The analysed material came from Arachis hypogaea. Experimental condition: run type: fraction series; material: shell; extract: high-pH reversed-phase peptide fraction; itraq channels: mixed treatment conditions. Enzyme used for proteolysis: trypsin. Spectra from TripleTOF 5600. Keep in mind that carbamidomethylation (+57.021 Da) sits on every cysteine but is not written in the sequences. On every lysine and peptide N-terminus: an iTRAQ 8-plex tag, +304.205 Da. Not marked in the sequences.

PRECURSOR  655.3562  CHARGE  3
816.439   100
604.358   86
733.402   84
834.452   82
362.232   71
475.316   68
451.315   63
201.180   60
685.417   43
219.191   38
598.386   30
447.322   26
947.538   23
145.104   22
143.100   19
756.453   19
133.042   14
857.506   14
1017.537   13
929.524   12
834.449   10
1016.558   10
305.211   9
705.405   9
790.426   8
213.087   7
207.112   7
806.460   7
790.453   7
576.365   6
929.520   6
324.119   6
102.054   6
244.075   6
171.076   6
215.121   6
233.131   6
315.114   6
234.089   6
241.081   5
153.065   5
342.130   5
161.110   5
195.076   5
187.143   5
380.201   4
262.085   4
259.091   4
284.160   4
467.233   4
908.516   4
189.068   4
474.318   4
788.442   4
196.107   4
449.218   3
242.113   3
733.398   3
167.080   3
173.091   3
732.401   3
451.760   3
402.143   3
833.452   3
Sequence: GIEETICTASFK
Probability: 99%
Not ruled out: none close
PTMs: only the fixed ones
Chemical formula: C72[13C]14H142N20[15N]2O27S
Calculated mass: 1963.0546 Da
Cleavages seen: 11 of 11
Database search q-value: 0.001
Observed mass: 1963.047 Da
Termini: one end was not made by the enzyme
Order taken from the database: none
Peaks accounted for: 816.439 [b5-H2O], 604.358 [b3], 733.402 [b4], 834.452 [b5], 362.232 [b1], 475.316 [b2], 451.315 [y1], 685.417 [y3], 598.386 [y2], 447.322 [a2], 947.538 [b6], 756.453 [y4], 133.042 [imm(C(cam))], 857.506 [y5], 1017.537 [y6], 929.524 [b6-H2O], 305.211 [whole tag], 705.405 [a4], 806.460 [a5], 576.365 [a3], 102.054 [imm(E)], 244.075 [internal CT-H2O], 234.089 [internal CT-CO], 241.081 [internal EE-H2O], 262.085 [internal CT], 259.091 [internal EE], 173.091 [internal TA]